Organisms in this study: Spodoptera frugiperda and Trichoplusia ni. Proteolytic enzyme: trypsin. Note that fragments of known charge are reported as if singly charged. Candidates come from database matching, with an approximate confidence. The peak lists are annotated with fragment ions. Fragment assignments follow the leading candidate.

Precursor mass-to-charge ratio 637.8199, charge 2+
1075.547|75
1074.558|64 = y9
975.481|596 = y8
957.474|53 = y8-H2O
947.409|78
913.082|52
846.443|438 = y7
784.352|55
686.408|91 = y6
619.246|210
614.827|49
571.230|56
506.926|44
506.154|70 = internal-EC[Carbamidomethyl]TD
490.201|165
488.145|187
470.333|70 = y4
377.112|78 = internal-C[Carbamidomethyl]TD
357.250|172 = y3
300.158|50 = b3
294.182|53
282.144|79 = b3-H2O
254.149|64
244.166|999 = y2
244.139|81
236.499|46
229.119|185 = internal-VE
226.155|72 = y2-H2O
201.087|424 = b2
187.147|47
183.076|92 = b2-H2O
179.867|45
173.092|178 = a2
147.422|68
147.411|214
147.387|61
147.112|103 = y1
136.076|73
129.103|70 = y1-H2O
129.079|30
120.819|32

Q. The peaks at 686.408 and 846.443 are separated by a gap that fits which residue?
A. Gap of 160.035 observed, consistent with residue mass 160.031 for cysteine (C) with carbamidomethylation.

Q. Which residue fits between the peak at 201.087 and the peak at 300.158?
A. Observed 99.071, residue mass 99.068, matched to valine (V).

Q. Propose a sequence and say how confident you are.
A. EAVEC[Carbamidomethyl]TDIIPK (secure, 99%)

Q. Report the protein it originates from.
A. Kalirin isoform X1 (LOC118282267, A0A9R0ETS4, Spodoptera frugiperda), residues 2055 to 2065; the same sequence is also encoded elsewhere (other genes: 2).

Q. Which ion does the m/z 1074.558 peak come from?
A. The signal at m/z 1074.558 is annotated y9: the last 9 residues (VECTDIIPK), charge 1+.

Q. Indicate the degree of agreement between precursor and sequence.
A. Calculation gives m/z 637.8185, hence an error of +2.2 ppm.

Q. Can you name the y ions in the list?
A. y1, y2, y3, y4, y6, y7, y8 and y9.